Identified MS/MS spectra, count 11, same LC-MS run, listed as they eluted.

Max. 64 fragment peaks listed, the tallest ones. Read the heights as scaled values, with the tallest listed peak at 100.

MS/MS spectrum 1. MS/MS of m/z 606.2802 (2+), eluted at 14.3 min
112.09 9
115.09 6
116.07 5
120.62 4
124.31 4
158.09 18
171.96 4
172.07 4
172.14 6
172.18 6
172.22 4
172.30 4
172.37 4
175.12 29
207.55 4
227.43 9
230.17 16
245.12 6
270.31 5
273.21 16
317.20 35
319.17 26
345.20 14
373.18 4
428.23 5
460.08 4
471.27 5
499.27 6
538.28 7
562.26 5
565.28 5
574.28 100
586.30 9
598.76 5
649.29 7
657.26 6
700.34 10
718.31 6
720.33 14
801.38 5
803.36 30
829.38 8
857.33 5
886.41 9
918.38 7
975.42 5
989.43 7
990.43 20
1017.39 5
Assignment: (tmt)-DM(ox)ASNEGSR, probability 99%
Annotation:
112.09 imm. R-NH3
158.09 y1-NH3
175.12 y1
230.17 tag ion
245.12 y2-NH3
317.20 a1
319.17 y3
345.20 b1
428.23 b2-CH4SO
499.27 b3-CH4SO
562.26 y5
574.28 precursor-CH4SO++
586.30 b4-CH4SO
649.29 y6
700.34 b5-CH4SO
720.33 y7
803.36 y8-CH4SO
886.41 b7-CH4SO

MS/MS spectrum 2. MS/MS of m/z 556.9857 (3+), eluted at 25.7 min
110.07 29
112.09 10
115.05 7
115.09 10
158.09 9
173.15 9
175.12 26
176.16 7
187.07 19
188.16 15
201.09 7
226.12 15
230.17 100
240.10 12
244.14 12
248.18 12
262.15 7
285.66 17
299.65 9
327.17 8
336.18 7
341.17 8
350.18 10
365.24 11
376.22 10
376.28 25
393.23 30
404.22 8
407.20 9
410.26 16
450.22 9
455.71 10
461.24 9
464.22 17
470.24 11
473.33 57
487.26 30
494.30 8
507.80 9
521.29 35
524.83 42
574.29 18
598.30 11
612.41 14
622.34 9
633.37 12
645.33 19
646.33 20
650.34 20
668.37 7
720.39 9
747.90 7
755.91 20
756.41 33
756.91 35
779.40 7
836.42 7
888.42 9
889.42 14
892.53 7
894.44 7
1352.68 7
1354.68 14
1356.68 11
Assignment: [+229.1629]-C[+71.0371]GHTNNLRPK[+229.1629], probability 90%
Annotation:
110.07 imm. H
112.09 imm. R-NH3
230.17 tag ion
299.65 b3++
341.17 b4-H2O++
350.18 b4++
376.22 a1
376.28 y1
404.22 b1
407.20 b5++
455.71 b6-NH3++
461.24 b2
464.22 b6++
473.33 y2
598.30 b3
612.41 y3-NH3
633.37 y9++
Likely also present: (tmt)-YQEQGGEASPQSR [z=3] - y1 175.12, y2 262.15, y4 487.26, b2 521.29, y5 574.29, y6 645.33, b3 650.34, y9 888.42

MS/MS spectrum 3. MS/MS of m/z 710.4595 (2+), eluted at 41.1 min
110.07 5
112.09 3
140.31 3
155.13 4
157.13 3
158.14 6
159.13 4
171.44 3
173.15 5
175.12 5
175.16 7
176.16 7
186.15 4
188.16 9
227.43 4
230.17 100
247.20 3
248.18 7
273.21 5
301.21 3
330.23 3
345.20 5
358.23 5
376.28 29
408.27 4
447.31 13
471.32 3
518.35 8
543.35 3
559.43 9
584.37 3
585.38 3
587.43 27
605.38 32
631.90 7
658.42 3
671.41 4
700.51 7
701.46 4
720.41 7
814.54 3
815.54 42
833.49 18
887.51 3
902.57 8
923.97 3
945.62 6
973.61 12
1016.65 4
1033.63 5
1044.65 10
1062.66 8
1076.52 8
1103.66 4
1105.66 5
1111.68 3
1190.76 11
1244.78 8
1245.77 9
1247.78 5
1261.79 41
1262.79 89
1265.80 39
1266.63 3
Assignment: (tmt)-K(tmt)LDSAAK(tmt), probability 99%
Annotation:
230.17 tag ion
376.28 y1
447.31 y2
518.35 y3
559.43 a1
587.43 b1
605.38 y4
700.51 b2
701.46 precursor-H2O++
720.41 y5
815.54 b3
833.49 y6
902.57 b4
945.62 a5
973.61 b5
1016.65 a6
1044.65 b6

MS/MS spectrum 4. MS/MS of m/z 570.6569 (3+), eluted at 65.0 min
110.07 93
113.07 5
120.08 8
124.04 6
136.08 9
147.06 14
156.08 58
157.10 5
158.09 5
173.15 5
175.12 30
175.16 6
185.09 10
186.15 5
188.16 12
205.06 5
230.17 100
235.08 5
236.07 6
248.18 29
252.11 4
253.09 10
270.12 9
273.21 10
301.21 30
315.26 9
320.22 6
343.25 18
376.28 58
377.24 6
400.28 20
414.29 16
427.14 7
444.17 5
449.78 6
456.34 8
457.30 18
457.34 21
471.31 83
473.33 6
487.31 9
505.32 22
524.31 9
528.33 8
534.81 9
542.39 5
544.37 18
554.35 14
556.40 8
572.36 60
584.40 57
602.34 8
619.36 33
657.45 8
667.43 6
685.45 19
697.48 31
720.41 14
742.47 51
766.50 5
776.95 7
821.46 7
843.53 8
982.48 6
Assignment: (tmt)-ALGTLGM(ox)TTNEK(tmt), probability 99%
Annotation:
230.17 tag ion
273.21 a1
301.21 b1
376.28 y1
414.29 b2
471.31 b3
487.31 y2-H2O
505.32 y2
544.37 a4
554.35 b4-H2O
572.36 b4
602.34 y3-NH3
619.36 y3
657.45 a5
667.43 b5-H2O
685.45 b5
720.41 y4
742.47 b6
821.46 y5

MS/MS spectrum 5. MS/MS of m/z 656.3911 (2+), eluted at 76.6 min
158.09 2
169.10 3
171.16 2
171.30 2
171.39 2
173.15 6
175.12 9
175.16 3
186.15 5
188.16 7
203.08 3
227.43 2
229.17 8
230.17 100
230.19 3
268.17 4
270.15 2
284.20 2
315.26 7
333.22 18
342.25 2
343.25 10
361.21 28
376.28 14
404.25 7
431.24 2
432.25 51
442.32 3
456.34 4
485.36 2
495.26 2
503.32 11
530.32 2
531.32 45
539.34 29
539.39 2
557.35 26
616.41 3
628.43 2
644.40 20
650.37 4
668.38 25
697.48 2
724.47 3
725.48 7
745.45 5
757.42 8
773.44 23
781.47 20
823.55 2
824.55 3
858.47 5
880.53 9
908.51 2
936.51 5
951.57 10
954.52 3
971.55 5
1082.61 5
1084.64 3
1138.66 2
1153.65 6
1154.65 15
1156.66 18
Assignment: (tmt)-MAVIEYK(tmt), probability 99%
Annotation:
230.17 tag ion
284.20 int AVI
333.22 a1
361.21 b1
376.28 y1
404.25 a2
432.25 b2
503.32 a3
531.32 b3
539.34 y2
616.41 a4
644.40 b4
650.37 y3-H2O
668.38 y3
745.45 a5
773.44 b5
781.47 y4
880.53 y5
908.51 a6
936.51 b6
951.57 y6

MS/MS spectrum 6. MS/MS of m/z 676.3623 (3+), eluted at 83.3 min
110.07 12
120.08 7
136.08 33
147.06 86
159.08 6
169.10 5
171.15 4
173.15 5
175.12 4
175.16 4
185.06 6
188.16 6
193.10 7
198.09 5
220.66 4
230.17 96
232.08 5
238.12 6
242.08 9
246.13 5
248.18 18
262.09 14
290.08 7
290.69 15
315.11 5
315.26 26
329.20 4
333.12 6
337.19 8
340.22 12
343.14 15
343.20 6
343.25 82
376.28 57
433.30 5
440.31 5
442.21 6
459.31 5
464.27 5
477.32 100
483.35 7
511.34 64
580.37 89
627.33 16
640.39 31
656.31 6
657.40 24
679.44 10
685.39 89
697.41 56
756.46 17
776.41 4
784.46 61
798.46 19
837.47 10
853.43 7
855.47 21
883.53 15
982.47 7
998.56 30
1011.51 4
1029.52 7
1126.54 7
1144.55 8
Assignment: [+229.1629]-LPAC[+71.0371]VVDC[+71.0371]GTGYTK[+229.1629], probability 90%
Annotation:
136.08 imm. Y
159.08 int GT
169.10 int PA
230.17 tag ion
232.08 int C[+71.0371]G
262.09 int DC[+71.0371]-CO
290.08 int DC[+71.0371]
315.11 int C[+71.0371]GT-H2O
315.26 a1
333.12 int C[+71.0371]GT
343.14 int PAC[+71.0371]
343.25 b1
376.28 y1
440.31 b2
442.21 int PAC[+71.0371]V
459.31 y2-H2O
477.32 y2
483.35 a3
511.34 b3
640.39 y3
656.31 int PAC[+71.0371]VVD
657.40 a4
685.39 b4
697.41 y4
756.46 a5
784.46 b5
798.46 y5
837.47 y6-H2O
855.47 y6
883.53 b6
998.56 b7
1011.51 y7-H2O
1029.52 y7
1126.54 y8-H2O
1144.55 y8

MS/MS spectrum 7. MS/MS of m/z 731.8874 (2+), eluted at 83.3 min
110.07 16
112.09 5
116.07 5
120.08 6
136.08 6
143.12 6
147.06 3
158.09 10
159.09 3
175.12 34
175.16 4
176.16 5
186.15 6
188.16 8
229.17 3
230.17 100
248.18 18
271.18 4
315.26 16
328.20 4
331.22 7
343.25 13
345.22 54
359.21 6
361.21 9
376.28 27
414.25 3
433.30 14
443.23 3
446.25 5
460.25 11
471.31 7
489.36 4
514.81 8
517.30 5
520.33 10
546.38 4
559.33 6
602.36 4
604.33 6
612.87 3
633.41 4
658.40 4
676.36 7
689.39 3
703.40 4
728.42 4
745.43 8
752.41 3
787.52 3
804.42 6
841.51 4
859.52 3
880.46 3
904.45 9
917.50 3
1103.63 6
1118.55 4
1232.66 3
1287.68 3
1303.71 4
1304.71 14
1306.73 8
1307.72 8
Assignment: [+229.1629]-IC[+71.0371]SWNVDGLR, probability 90%
Annotation:
112.09 imm. R-NH3
158.09 y1-NH3
159.09 imm. W
175.12 y1
230.17 tag ion
271.18 y2-NH3
315.26 a1
328.20 y3-NH3
343.25 b1
345.22 y3
443.23 y4-NH3
460.25 y4
517.30 b2
604.33 b3
904.45 b5
1118.55 b7

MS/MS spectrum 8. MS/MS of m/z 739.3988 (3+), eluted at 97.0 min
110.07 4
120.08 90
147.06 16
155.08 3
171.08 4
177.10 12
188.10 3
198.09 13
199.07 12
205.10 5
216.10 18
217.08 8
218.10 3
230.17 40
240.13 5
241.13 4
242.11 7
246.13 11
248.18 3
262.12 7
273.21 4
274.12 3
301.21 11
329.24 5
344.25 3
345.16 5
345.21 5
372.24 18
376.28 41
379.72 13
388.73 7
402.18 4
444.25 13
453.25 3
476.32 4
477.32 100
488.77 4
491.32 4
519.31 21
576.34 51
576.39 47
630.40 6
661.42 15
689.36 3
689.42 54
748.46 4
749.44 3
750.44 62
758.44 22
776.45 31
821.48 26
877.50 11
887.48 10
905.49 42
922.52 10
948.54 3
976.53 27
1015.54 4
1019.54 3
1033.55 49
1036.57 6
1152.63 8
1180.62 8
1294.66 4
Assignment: [+229.1629]-AAFGLSEAGFNTAC[+71.0371]VTK[+229.1629], probability 90%
Annotation:
120.08 imm. F
177.10 int FG-CO
188.10 int NT-CO
198.09 int NT-H2O
199.07 int SE-H2O
205.10 int FG
216.10 int NT
217.08 int SE
230.17 tag ion
246.13 int C[+71.0371]V-CO
262.12 int FN
273.21 a1
274.12 int C[+71.0371]V
301.21 b1
344.25 a2
345.16 int AC[+71.0371]V
372.24 b2
376.28 y1
453.25 y6-NH3++
477.32 y2
491.32 a3
519.31 b3
576.34 b4
576.39 y3
661.42 a5
689.42 b5
748.46 a6
750.44 y4
758.44 b6-H2O
776.45 b6
821.48 y5
877.50 a7
887.48 b7-H2O
905.49 b7
922.52 y6
948.54 a8
976.53 b8
1015.54 b9-H2O
1019.54 y7-NH3
1033.55 b9
1036.57 y7
1152.63 a10
1180.62 b10
1294.66 b11

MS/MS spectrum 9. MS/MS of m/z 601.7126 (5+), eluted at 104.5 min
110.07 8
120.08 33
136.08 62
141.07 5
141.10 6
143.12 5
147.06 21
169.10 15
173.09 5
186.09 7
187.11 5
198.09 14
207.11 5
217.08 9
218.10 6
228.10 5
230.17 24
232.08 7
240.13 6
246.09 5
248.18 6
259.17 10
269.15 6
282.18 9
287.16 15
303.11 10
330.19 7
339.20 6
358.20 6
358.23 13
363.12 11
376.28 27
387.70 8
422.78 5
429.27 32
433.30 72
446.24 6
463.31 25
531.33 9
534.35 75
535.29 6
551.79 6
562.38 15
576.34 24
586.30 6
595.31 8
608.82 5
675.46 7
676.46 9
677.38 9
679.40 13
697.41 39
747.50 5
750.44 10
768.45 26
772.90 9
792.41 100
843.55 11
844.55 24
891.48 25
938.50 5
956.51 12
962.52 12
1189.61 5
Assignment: [+229.1629]-QAFTDVATGSLGQGLGAAC[+71.0371]GMAYTGK[+229.1629], probability 90%
Annotation:
120.08 imm. F
136.08 imm. Y
173.09 int AT
186.09 int GQ
217.08 int TD
218.10 int AC[+71.0371]-CO
230.17 tag ion
232.08 int C[+71.0371]G
246.09 int AC[+71.0371]
259.17 y3-NH3++
303.11 int AC[+71.0371]G
358.23 b1
363.12 int C[+71.0371]GM
376.28 y1
429.27 b2
433.30 y2
534.35 y3
576.34 b3
677.38 b4
679.40 y4-H2O
697.41 y4
750.44 y5-H2O
768.45 y5
792.41 b5
891.48 b6
938.50 y7-H2O
956.51 y7
962.52 b7
1189.61 b10-H2O

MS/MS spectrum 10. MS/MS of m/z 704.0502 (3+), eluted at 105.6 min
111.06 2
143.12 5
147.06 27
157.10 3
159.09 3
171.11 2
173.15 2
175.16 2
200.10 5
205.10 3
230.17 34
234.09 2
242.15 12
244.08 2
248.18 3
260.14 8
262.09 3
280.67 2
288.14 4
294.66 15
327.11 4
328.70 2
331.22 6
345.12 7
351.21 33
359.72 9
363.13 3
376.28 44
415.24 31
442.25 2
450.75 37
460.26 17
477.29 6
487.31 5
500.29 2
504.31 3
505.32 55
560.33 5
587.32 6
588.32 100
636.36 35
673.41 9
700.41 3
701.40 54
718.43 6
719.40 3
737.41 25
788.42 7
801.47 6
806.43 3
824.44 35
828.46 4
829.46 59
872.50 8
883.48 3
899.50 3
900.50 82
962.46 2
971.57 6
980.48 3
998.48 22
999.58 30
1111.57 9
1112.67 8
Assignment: [+229.1629]-TEQLQAVLC[+71.0371]STMEK[+229.1629], probability 90%
Annotation:
143.12 int AV-CO
171.11 int AV
200.10 int QA
230.17 tag ion
234.09 int C[+71.0371]S-CO
242.15 int QL
244.08 int C[+71.0371]S-H2O
260.14 int LC[+71.0371]-CO
262.09 int C[+71.0371]S
288.14 int LC[+71.0371]
331.22 b1
345.12 int C[+71.0371]ST-H2O
363.13 int C[+71.0371]ST
376.28 y1
460.26 b2
487.31 y2-H2O
505.32 y2
560.33 a3
588.32 b3
636.36 y3
673.41 a4
701.40 b4
719.40 y4-H2O
737.41 y4
801.47 a5
806.43 y5-H2O
824.44 y5
829.46 b5
872.50 a6
883.48 b6-NH3
900.50 b6
971.57 a7
980.48 y6-H2O
998.48 y6
999.58 b7
1111.57 y7

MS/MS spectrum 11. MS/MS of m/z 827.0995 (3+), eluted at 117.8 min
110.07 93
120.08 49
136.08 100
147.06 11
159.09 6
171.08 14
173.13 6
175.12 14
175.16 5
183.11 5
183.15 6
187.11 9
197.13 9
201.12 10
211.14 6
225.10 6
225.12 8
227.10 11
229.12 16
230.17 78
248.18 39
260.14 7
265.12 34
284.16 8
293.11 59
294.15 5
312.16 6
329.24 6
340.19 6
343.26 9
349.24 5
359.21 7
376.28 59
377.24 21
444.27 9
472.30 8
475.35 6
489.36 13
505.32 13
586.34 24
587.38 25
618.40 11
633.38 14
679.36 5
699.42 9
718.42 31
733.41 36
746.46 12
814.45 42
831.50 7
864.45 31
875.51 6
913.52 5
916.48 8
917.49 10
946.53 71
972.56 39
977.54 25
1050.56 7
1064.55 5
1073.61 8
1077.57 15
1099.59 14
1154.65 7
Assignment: (tmt)-LFQDMLHSIDWMDEIK(tmt), probability 99%
Annotation:
110.07 imm. H
120.08 imm. F
159.09 imm. W
230.17 tag ion
343.26 b1
376.28 y1
489.36 y2
618.40 y3
733.41 b4
864.45 b5
977.54 b6
1050.56 y6

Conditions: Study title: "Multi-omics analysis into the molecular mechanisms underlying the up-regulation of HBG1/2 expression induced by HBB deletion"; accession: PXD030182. Sample species: Homo sapiens. Conditions of this sample: strain: HUDEP2; material: cells; mixed conditions: wild type and HBB knockout. The protein sample was treated with trypsin for digestion. The measurements used LTQ Orbitrap as the mass spectrometer and HCD for fragmentation.